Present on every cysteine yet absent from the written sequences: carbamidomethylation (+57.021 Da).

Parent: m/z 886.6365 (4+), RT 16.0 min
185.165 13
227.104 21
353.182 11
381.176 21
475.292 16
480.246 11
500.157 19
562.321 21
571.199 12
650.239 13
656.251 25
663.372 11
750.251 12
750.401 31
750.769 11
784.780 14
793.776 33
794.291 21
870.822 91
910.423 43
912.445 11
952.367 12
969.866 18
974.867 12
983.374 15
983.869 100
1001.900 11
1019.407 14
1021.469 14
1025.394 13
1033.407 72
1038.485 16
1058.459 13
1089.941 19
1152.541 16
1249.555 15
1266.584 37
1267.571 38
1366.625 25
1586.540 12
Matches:
- CSHDAAM[+15.9949]SQN[+0.9840]HQDSPGPEVIVNNQCSTSSLQK (65%)
- CSHDAAM[+15.9949]SQNHQ[+0.9840]DSPGPEVIVNNQCSTSSLQK (10%)
- CSHDAAM[+15.9949]SQ[+0.9840]NHQDSPGPEVIVNNQCSTSSLQK (10%)
Neutral mass: 3542.517 Da
Identified fragments, assuming the first: int. PE (227.104) | int. PGPE (381.176) | y4 (475.292) | int. PGPEV (480.246) | b4 (500.157) | y5 (562.321) | b5 (571.199) | b18+++ (656.251) | y6 (663.372) | y7 (750.401) | b14-H2O++ (784.780) | b14++ (793.776) | b16++ (870.822) | y8 (910.423) | b18-H2O++ (974.867) | b18++ (983.869) | y9-NH3 (1021.469) | b19++ (1033.407) | y9 (1038.485) | b20++ (1089.941) | y10 (1152.541) | y11-NH3 (1249.555) | y11 (1266.584) | b14 (1586.540)

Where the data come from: This one is from Mustela nigripes. Proteins were cut into peptides with trypsin.